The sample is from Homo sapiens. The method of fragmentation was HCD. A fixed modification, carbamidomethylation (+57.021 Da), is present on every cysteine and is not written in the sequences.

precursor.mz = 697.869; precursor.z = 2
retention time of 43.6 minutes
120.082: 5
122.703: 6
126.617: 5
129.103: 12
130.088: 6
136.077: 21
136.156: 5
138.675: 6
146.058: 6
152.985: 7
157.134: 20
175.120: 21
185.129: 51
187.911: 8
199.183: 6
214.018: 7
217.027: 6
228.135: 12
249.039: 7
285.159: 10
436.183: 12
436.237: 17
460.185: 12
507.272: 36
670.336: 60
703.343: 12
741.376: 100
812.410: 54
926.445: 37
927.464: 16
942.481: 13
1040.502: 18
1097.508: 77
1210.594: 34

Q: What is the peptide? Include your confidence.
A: IALGNNAAYAFNR 0.99

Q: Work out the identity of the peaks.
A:
741.38  y6
1097.51  y10
670.34  y5
812.41  y7
185.13  b2
926.45  y8
507.27  y4
1210.59  y11
136.08  immonium Y
175.12  y1
157.13  a2
1040.50  y9
436.24  y3
942.48  b10-NH3
285.16  internal-LGN
120.08  immonium F

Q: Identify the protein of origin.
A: Armadillo repeat-containing X-linked protein 3 (ARMCX3, Q9UH62), residues 144 to 156.

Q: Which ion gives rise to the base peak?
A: m/z 741.376 corresponds to y6, i.e. the last 6 residues (AYAFNR), charge 1+.

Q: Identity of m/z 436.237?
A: The peak at m/z 436.237 belongs to y3, i.e. the last 3 residues (FNR), charge 1+.

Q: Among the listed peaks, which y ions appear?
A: y1, y3, y4, y5, y6, y7, y8, y9, y10 and y11.